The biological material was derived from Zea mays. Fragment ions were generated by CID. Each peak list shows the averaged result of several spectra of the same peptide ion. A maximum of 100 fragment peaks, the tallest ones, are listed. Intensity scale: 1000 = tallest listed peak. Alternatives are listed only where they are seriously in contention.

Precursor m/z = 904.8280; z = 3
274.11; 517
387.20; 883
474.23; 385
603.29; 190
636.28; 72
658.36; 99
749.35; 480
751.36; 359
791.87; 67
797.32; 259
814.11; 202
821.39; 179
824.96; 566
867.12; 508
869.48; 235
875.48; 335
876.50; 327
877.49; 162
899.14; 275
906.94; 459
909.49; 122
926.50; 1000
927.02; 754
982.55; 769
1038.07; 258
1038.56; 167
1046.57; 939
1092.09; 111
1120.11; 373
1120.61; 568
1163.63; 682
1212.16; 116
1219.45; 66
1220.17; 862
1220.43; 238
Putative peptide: LC(+57.02)LSFQLTTPLGHTFKPHQVFLK - fairly confident
Mods: carbamidomethylation on C2
Calculated monoisotopic mass: 2711.4621 Da
Matched intensity: 64%
Matched peaks: [(274.11, "b2+"), (387.20, "b3+"), (474.23, "b4+"), (603.29, "b5-H2O+"), (749.35, "b6+"), (824.96, "y14++"), (867.12, "y22+++"), (875.48, "y15++"), (899.14, "parent-NH3+++"), (982.55, "y17++"), (1038.07, "y18-NH3++"), (1038.56, "y18-NH3++ iso1"), (1046.57, "y18++"), (1120.11, "y19++"), (1120.61, "y19++ iso1"), (1163.63, "y20++"), (1220.17, "y21++")]